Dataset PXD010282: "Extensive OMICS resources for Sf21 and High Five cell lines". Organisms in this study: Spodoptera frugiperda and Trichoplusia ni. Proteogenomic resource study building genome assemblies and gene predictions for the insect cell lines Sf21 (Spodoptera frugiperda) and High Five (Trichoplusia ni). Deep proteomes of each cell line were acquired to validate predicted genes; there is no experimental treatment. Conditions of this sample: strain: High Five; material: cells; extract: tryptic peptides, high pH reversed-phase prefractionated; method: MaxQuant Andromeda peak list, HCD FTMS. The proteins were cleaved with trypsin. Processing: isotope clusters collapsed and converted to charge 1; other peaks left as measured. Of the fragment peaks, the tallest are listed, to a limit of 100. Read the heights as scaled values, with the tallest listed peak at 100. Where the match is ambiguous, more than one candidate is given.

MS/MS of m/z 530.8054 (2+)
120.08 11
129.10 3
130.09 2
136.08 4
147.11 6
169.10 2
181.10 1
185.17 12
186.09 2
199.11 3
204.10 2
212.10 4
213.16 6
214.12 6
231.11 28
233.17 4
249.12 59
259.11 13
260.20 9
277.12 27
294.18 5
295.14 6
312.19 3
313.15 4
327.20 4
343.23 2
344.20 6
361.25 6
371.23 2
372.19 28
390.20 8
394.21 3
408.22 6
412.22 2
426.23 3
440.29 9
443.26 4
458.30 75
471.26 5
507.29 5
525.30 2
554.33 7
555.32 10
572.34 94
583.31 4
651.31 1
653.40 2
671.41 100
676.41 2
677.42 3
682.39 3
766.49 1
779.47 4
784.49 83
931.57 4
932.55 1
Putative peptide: EFIVNPTLK - low; EFLVNPTLK - low
Observed mass: 1059.596 Da
Ions assigned for the leading candidate: 120.08 [immonium F] | 129.10 [y1-H2O] | 130.09 [y1-NH3] | 147.11 [y1] | 181.10 [int PT-H2O] | 185.17 [int IV-CO] | 199.11 [int PT] | 212.10 [int NP] | 213.16 [int IV] | 214.12 [int VN] | 249.12 [a2] | 259.11 [b2-H2O] | 260.20 [y2] | 277.12 [b2] | 294.18 [int PTL-H2O] | 295.14 [int NPT-H2O] | 312.19 [int PTL] | 313.15 [int NPT] | 327.20 [y6-H2O++] | 343.23 [y3-H2O] | 361.25 [y3] | 372.19 [b3-H2O] | 390.20 [b3] | 412.22 [int VNPT] | 426.23 [int NPTL] | 440.29 [y4-H2O] | 458.30 [y4] | 471.26 [b4-H2O] | 554.33 [y5-H2O] | 555.32 [y5-NH3] | 572.34 [y5] | 653.40 [y6-H2O] | 671.41 [y6] | 766.49 [y7-H2O] | 784.49 [y7] | 931.57 [y8]